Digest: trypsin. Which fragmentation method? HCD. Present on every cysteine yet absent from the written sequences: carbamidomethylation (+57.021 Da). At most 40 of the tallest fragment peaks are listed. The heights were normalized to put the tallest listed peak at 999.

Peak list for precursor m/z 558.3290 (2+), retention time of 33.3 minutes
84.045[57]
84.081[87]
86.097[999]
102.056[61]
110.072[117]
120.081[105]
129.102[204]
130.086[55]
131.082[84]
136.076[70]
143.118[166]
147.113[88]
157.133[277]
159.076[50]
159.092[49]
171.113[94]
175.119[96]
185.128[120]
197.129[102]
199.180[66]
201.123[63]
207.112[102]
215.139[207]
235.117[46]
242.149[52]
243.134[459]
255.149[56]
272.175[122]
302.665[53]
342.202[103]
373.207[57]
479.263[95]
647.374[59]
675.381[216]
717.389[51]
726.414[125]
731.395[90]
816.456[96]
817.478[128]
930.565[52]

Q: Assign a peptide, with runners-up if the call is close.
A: LEVVPVFNAK [almost certain]

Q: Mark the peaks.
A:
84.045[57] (imm(E-H2O))
84.081[87] (imm(K-NH3))
86.097[999] (imm(L/I))
102.056[61] (imm(E))
110.072[117] (?)
120.081[105] (imm(F))
129.102[204] (y(1)-H2O)
130.086[55] (y(1)-NH3)
131.082[84] (?)
136.076[70] (?)
143.118[166] (?)
147.113[88] (y(1))
157.133[277] (?)
159.076[50] (?)
159.092[49] (?)
171.113[94] (?)
175.119[96] (?)
185.128[120] (?)
197.129[102] (internal VP)
199.180[66] (?)
201.123[63] (y(2)-NH3)
207.112[102] (?)
215.139[207] (a(2))
235.117[46] (?)
242.149[52] (?)
243.134[459] (b(2))
255.149[56] (?)
272.175[122] (?)
302.665[53] (?)
342.202[103] (b(3))
373.207[57] (?)
479.263[95] (y(4))
647.374[59] (?)
675.381[216] (y(6))
717.389[51] (?)
726.414[125] (?)
731.395[90] (?)
816.456[96] (?)
817.478[128] (?)
930.565[52] (?)